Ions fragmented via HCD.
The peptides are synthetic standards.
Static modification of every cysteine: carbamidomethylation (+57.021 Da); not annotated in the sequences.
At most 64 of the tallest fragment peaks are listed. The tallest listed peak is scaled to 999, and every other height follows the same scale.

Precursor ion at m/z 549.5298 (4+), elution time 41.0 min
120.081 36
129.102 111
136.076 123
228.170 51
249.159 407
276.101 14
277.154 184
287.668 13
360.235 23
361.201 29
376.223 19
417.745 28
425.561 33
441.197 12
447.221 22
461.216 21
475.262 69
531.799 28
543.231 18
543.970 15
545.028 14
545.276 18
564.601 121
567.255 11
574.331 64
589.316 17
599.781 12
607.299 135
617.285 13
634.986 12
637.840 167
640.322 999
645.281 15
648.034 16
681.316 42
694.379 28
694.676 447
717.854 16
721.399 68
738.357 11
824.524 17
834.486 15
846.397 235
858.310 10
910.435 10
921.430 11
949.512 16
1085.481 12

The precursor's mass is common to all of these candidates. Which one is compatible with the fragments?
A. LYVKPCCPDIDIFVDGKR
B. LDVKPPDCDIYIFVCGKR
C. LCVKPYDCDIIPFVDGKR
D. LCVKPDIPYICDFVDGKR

A
The number of matched b and y ions is 26 for A, 2 for B, 8 for C and 7 for D.

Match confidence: 0.99
Fragment assignments:
ion	m/z
Imm-F	120.08
Imm-Y	136.08
internal-VK	228.17
a2	249.16
b2	277.15
y5(2+)	287.67
y3	360.24
y6(2+)	361.20
b3	376.22
y7(2+)	417.75
y11(3+)	425.56
internal-PDID	441.20
b7(2+)	461.22
y4	475.26
y9(2+)	531.80
parent-H2O(4+)	545.03
parent-NH3(4+)	545.28
y14(3+)	564.60
b9(2+)	567.26
y5	574.33
y10(2+)	589.32
y15(3+)	607.30
y11(2+)	637.84
y16(3+)	640.32
b11(2+)	681.32
y17(3+)	694.68
y12(2+)	717.85
y6	721.40
y7	834.49
y14(2+)	846.40
y15(2+)	910.44
b7	921.43
y8	949.51